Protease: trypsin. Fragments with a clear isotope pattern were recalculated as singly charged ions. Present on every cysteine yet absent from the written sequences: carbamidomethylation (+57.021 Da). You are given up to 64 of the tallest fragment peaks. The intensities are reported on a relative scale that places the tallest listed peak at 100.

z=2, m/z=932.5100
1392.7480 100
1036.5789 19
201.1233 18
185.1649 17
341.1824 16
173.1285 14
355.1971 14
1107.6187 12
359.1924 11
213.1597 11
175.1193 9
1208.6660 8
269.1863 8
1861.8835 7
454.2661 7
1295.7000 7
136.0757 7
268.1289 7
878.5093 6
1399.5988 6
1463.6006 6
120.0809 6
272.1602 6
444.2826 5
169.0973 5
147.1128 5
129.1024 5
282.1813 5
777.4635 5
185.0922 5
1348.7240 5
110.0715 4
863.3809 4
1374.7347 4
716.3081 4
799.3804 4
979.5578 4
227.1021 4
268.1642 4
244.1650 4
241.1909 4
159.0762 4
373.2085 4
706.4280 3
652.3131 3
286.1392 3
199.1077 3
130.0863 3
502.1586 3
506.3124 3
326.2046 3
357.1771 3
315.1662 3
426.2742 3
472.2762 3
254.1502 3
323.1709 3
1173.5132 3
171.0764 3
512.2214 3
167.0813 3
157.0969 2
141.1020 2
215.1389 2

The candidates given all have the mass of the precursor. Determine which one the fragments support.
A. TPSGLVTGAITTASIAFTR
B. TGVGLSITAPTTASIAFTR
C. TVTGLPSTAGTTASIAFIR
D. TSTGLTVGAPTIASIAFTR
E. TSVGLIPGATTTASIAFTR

Answer C: TVTGLPSTAGTTASIAFIR. Matched b and y ion counts: 4 for A, 3 for B, 14 for C, 3 for D and 1 for E.

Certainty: 0.99
What each peak is: 120.0809 imm(F) | 157.0969 int. PS-CO | 159.0762 int. TG | 167.0813 int. PS-H2O | 173.1285 a2 | 175.1193 y1 | 185.0922 int. PS | 201.1233 b2 | 254.1502 int. TGL-H2O | 268.1289 int. PST-H2O | 268.1642 int. GLP | 272.1602 int. TGL | 286.1392 int. PST | 341.1824 b4-H2O | 355.1971 int. GLPS | 357.1771 int. PSTA | 359.1924 b4 | 373.2085 int. TASI | 444.2826 a5 | 454.2661 b5-H2O | 472.2762 b5 | 506.3124 y4 | 706.4280 y6 | 777.4635 y7 | 878.5093 y8 | 979.5578 y9 | 1036.5789 y10 | 1107.6187 y11 | 1208.6660 y12 | 1295.7000 y13 | 1374.7347 y14-H2O | 1392.7480 y14